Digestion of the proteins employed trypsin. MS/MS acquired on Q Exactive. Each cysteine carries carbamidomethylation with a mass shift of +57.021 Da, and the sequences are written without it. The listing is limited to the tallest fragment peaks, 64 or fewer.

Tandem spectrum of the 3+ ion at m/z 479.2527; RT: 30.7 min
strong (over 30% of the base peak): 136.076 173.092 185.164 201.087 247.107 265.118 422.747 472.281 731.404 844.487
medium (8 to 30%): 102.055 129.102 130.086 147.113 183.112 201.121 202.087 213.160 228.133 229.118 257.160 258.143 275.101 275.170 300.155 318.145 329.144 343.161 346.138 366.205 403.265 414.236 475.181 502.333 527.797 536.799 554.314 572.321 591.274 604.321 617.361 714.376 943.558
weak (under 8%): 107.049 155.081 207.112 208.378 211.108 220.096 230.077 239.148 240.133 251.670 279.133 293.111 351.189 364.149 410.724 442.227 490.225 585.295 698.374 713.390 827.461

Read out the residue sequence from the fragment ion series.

The precursor ion (m/z 479.2527, charge 3+) has a neutral mass of 1434.736 Da.

Start at 19.018 (water plus a proton) and follow the y series from the C-terminus:
y1 147.113: +128.095 = K
y2 275.170: +128.057 = Q
y3 403.265: +128.095 = K
y4 502.333: +99.068 = V
y5 617.361: +115.028 = D
y6 731.404: +114.043 = N
y7 844.487: +113.083 = L/I
y8 943.558: +99.071 = V
Remainder from the last y ion to MH+: 492.19 = a stretch of undetermined residues

b series, N-terminal residue first, counted from a proton (1.007):
b2 293.111: +292.104 = a gap, perhaps E + Y
b3 364.149: +71.038 = A

The complement of y 943.558 lies 129.04 from b 364.149: E

The steps fix [292.104]AEVLNDVKQK, where a mass stands for residues that they leave open. Leu and Ile weigh the same, so both are written L.

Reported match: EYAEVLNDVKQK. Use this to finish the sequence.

Gap 292.104 -> EY (292.106)
Its calculated mass is 1434.735 Da, and the precursor gives 1434.736.

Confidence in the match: confident
Marked peaks:
102.055,a1
129.102,y1-H2O
130.086,y1-NH3
136.076,immonium Y
147.113,y1
173.092,int. AE-CO
185.164,int. VL-CO
201.087,int. AE
201.121,int. EV-CO
211.108,int. EV-H2O
213.160,int. VL
228.133,int. LN
229.118,int. EV
230.077,int. ND
251.670,y4++
257.160,y2-H2O
258.143,y2-NH3
265.118,a2
275.101,b2-H2O
275.170,y2
293.111,b2
300.155,int. AEV
329.144,int. NDV
343.161,int. LND
346.138,b3-H2O
364.149,b3
366.205,y6++
403.265,y3
414.236,y7-NH3++
422.747,y7++
442.227,int. VLND
472.281,y8++
475.181,b4-H2O
502.333,y4
527.797,y9-H2O++
536.799,y9++
572.321,y10++
617.361,y5
713.390,y6-H2O
714.376,y6-NH3
731.404,y6
827.461,y7-NH3
844.487,y7
943.558,y8